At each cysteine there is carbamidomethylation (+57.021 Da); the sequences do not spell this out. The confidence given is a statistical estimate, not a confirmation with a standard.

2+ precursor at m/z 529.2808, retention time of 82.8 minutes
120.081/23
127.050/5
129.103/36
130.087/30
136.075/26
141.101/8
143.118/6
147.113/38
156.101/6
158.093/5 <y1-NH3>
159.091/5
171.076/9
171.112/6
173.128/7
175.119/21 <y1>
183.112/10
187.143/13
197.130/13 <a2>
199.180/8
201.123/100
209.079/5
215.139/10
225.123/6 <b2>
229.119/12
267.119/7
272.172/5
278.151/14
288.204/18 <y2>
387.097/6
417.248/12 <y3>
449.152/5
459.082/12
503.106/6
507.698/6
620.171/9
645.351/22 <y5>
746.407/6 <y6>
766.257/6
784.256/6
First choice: [-17.0265]-QLSTDLELR, probability 99%
Mods: cyclisation to pyroglutamate on the N-terminus
Monoisotopic mass: 1056.5451 Da
Precursor error: +1.8 ppm
Bond coverage: 6 of 8
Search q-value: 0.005
From protein: Early endosome antigen 1 (Eea1, A0A8I6AIN6)
Residues whose order the peaks leave open: Q1-L2, D5-L6

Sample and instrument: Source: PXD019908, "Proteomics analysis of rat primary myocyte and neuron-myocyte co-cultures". Organism of origin: Rattus norvegicus. Conditions of this sample: material: neonatal cardiomyocyte and sympathetic neuron co-culture cells; treatment: co-culture with sympathetic stellate neurons. Proteolysis was carried out with trypsin. Source instrument: Q Exactive.